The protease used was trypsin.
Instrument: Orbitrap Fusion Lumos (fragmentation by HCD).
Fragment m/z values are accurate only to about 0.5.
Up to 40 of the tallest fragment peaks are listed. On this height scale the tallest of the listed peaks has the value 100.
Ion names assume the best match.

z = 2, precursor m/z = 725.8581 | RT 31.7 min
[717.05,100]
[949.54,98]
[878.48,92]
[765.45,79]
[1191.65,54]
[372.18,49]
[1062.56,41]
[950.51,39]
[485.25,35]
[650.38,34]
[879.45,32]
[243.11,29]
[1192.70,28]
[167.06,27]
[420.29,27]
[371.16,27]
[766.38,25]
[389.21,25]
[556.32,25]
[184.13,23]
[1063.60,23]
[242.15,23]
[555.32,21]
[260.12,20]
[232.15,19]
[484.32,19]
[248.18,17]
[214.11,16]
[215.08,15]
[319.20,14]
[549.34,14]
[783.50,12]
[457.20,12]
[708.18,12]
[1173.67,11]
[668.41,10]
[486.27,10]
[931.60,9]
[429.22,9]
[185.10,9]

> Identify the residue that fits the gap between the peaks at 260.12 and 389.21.
They sit 129.09 apart, and that matches glutamate (E) (residue mass 129.04).

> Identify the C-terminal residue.
K, lysine.

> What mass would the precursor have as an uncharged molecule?
The m/z less the proton mass (1.00728), all multiplied by 2, is 1449.702 Da.

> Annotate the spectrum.
a(2) (232.15); b(2)-H2O (242.15); b(2)-NH3 (243.11); y(2) (248.18); b(2) (260.12); y(3) (319.20); b(3)-H2O (371.16); b(3)-NH3 (372.18); b(3) (389.21); y(4) (420.29); b(4)-H2O (484.32); b(4)-NH3 (485.25); b(4)-NH3 isotope (486.27); y(5) (549.34); b(5)-H2O (555.32); b(5)-NH3 (556.32); y(6) (650.38); b(6)-H2O (668.41); prec-H2O++ (717.05); y(7) (765.45); y(7) isotope (766.38); b(7)-H2O (783.50); y(8) (878.48); y(8) isotope (879.45); y(9)-H2O (931.60); y(9) (949.54); y(9) isotope (950.51); y(10) (1062.56); y(10) isotope (1063.60); y(11)-H2O (1173.67); y(11) (1191.65); y(11) isotope (1192.70)

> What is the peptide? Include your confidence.
QMELAIDTETATK
Reliability: 99%
Alternatives: none